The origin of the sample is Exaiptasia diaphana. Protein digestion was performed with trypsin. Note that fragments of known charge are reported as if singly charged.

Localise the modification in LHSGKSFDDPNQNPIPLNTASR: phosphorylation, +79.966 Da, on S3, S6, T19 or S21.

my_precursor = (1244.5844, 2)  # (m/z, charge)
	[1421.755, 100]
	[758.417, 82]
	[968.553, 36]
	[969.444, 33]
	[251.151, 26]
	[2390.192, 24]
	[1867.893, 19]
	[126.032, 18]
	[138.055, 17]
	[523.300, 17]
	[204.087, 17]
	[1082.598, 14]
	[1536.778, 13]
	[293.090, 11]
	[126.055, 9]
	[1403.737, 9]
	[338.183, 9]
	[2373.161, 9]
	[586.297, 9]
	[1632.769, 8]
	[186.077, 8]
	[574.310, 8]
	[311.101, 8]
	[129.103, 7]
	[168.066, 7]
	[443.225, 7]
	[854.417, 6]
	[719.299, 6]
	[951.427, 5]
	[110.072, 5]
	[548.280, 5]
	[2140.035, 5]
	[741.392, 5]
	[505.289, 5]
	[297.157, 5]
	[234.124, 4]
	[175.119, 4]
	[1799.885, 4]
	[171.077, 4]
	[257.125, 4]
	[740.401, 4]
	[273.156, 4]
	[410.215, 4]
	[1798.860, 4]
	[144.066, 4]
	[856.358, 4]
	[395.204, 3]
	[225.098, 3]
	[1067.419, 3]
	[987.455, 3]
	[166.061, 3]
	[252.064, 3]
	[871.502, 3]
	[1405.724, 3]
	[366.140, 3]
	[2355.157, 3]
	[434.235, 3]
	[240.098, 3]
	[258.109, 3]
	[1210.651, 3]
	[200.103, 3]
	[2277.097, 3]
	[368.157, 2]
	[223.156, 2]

The site is S6, that is, LHSGKS[+79.9663]FDDPNQNPIPLNTASR. Ion evidence (b3 at 338.183, b4 at 395.204 and b5 at 523.300) fits S6, not S3. There is a fit between y7 at 758.417, y9 at 968.553 and y13 at 1421.755 and S6, and none between y7 at 758.417, y9 at 968.553 and y13 at 1421.755 and T19. Placement on S6 fits y7 at 758.417, y9 at 968.553 and y13 at 1421.755; placement on S21 does not.

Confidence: 0.99
Fragment assignments: 1421.755 (y13), 758.417 (y7), 968.553 (y9), 969.444 (b9-H3PO4), 251.151 (b2), 1867.893 (y17-H3PO4), 523.300 (b5), 1082.598 (y10), 1536.778 (y14), 1403.737 (y13-H2O), 338.183 (b3), 1632.769 (b15-H3PO4), 854.417 (b8-H3PO4), 110.072 (imm. H), 548.280 (y5), 2140.035 (y20-H3PO4), 741.392 (y7-NH3), 505.289 (b5-H2O), 175.119 (y1), 740.401 (y7-H2O), 273.156 (internal SGK), 410.215 (internal HSGK), 1798.860 (y16), 395.204 (b4), 225.098 (internal HS), 1067.419 (b9), 871.502 (y8), 434.235 (y4), 1210.651 (y11), 2277.097 (y21-H3PO4), 223.156 (a2)